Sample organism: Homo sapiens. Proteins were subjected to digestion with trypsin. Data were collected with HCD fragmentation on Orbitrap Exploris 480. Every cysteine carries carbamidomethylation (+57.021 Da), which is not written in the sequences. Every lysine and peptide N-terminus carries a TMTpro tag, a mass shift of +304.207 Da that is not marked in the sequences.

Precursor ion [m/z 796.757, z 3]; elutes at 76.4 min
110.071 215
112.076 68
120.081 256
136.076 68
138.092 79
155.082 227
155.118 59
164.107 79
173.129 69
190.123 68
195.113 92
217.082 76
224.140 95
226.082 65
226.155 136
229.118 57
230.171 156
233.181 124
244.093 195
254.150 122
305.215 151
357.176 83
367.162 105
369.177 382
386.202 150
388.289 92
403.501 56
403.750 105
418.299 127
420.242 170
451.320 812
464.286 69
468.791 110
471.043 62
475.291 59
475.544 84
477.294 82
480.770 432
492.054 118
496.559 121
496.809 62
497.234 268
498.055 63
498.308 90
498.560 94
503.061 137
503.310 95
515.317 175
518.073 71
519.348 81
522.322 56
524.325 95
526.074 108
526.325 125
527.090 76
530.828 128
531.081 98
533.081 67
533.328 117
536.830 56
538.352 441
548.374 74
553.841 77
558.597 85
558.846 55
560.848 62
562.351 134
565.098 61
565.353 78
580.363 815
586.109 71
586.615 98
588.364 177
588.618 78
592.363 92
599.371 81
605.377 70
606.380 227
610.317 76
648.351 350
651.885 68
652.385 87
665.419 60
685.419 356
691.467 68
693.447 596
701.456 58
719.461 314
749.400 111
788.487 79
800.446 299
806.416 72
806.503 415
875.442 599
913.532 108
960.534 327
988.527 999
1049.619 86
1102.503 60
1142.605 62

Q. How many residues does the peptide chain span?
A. The peptide has 16 residues.

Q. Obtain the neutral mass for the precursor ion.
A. Mass (neutral) 2387.249 Da, computed as (m/z − 1.00728) × 3.

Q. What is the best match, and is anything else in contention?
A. DIDTGS(+79.97)IPGVDQLIEK
Conf.: confident

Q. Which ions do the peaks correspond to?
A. 451.320 is y1; 580.363 is y2; 693.447 is y3; 1049.619 is y6; 651.885 is y9^2; 420.242 is b1; 533.328 is b2; 648.351 is b3; 749.400 is b4; 806.416 is b5; 562.351 is y2-H2O; 515.317 is b2-H2O; 875.442 is b6-H3PO4; 988.527 is b7-H3PO4; 1142.605 is b9-H3PO4; 254.150 is int PGV; 357.176 is int DQL; 369.177 is int PGVD; 497.234 is int PGVDQ; 610.317 is int PGVDQL; 305.215 is tag ion; 652.385 is y9^2 isotope